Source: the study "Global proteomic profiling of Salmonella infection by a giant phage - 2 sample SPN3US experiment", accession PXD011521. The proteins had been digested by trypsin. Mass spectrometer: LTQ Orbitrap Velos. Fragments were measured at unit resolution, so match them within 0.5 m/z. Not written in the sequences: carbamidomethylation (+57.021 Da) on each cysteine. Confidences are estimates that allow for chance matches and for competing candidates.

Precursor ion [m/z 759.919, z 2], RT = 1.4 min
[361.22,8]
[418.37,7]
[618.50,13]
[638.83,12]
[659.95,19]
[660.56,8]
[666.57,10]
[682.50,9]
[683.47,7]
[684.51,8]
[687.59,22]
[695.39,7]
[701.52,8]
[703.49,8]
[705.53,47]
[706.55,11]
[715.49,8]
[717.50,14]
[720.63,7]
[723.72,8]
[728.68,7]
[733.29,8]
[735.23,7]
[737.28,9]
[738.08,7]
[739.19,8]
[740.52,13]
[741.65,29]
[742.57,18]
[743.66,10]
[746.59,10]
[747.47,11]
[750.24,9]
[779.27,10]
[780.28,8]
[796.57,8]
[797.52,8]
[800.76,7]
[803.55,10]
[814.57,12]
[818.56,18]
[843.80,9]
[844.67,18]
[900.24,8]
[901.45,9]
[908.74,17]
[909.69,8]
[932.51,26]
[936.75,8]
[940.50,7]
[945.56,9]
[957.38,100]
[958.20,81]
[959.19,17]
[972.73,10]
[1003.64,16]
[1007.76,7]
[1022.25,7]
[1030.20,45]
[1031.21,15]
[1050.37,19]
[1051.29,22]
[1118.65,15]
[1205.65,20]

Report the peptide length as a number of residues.
Peptide length = 15 residues.

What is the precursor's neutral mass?
1517.823 Da, calculated as (m/z − 1.00728) × 2.

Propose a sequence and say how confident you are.
LSLSDANISSLLTGK
Confidence in the match: very high, 99%

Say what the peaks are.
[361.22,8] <?>
[418.37,7] <y4>
[618.50,13] <y6>
[638.83,12] <?>
[659.95,19] <y13^2+>
[660.56,8] <?>
[666.57,10] <?>
[682.50,9] <?>
[683.47,7] <?>
[684.51,8] <b7-NH3>
[687.59,22] <?>
[695.39,7] <?>
[701.52,8] <b7>
[703.49,8] <y14^2+>
[705.53,47] <y7>
[706.55,11] <y7 M+1>
[715.49,8] <?>
[717.50,14] <?>
[720.63,7] <?>
[723.72,8] <?>
[728.68,7] <?>
[733.29,8] <?>
[735.23,7] <?>
[737.28,9] <?>
[738.08,7] <?>
[739.19,8] <?>
[740.52,13] <?>
[741.65,29] <?>
[742.57,18] <?>
[743.66,10] <?>
[746.59,10] <?>
[747.47,11] <?>
[750.24,9] <?>
[779.27,10] <?>
[780.28,8] <?>
[796.57,8] <b8-H2O>
[797.52,8] <?>
[800.76,7] <?>
[803.55,10] <?>
[814.57,12] <b8>
[818.56,18] <y8>
[843.80,9] <?>
[844.67,18] <?>
[900.24,8] <?>
[901.45,9] <b9>
[908.74,17] <?>
[909.69,8] <?>
[932.51,26] <y9>
[936.75,8] <?>
[940.50,7] <?>
[945.56,9] <?>
[957.38,100] <?>
[958.20,81] <?>
[959.19,17] <?>
[972.73,10] <?>
[1003.64,16] <y10>
[1007.76,7] <?>
[1022.25,7] <?>
[1030.20,45] <?>
[1031.21,15] <?>
[1050.37,19] <?>
[1051.29,22] <?>
[1118.65,15] <y11>
[1205.65,20] <y12>

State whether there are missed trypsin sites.
No.

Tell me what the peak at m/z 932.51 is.
m/z 932.51 is assigned as y9, that is, the last 9 residues (NISSLLTGK), charge 1+.

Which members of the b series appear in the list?
b7, b8 and b9.